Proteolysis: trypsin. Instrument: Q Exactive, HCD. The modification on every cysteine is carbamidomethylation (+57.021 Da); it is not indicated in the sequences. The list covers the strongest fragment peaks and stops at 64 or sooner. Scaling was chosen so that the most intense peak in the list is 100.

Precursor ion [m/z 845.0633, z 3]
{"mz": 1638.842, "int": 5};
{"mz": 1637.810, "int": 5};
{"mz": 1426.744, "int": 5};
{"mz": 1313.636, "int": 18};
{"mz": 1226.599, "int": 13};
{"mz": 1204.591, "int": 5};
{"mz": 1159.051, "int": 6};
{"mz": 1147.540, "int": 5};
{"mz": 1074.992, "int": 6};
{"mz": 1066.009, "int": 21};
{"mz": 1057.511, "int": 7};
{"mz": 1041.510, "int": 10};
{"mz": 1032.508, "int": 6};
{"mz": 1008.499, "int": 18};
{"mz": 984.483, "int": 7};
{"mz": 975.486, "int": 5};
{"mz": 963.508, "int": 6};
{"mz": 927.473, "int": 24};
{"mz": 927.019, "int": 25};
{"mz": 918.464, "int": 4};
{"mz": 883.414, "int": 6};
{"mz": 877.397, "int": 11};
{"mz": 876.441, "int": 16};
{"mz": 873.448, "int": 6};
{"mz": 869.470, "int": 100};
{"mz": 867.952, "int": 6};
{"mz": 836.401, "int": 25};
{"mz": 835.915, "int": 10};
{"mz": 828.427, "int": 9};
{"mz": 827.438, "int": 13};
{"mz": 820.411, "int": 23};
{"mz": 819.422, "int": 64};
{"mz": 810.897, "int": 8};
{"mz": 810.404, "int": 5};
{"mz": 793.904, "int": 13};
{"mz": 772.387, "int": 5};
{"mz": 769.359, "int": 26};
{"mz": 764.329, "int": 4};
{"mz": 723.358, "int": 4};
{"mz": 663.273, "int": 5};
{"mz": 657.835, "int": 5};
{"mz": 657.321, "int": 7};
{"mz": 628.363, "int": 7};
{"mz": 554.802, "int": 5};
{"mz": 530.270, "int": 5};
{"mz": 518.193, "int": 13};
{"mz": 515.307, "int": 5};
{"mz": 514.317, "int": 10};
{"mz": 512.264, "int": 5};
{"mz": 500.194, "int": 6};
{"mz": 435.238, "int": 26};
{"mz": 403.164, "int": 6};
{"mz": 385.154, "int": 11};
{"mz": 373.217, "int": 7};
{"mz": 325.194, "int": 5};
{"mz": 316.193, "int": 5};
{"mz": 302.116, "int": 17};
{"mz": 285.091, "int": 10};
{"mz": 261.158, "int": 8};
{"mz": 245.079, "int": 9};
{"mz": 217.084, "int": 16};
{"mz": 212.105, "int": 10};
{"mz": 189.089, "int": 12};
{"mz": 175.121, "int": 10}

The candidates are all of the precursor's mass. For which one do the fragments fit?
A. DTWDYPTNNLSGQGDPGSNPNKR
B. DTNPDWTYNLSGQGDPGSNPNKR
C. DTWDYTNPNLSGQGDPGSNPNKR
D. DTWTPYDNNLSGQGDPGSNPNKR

C, DTWDYTNPNLSGQGDPGSNPNKR. How many b and y ions does each candidate match? 16 for A, 12 for B, 18 for C and 15 for D.

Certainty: 99%
Identified fragments:
- 869.470: y8
- 819.422: y16++
- 435.238: y8++
- 1066.009: y20++
- 1008.499: y19++
- 1313.636: y13
- 302.116: internal WD
- 217.084: b2
- 876.441: y17++
- 518.193: b4
- 1226.599: y12
- 189.089: a2
- 385.154: b3-H2O
- 1041.510: y10
- 514.317: y4
- 175.121: y1
- 212.105: internal NP
- 810.897: y16-NH3++
- 628.363: y5
- 984.483: y9
- 1057.511: y20-NH3++
- 657.321: y13++
- 403.164: b3
- 1159.051: y21++
- 512.264: y10-H2O++
- 810.404: y16-H2O++
- 1426.744: y14
- 1637.810: y16
- 918.464: y18-NH3++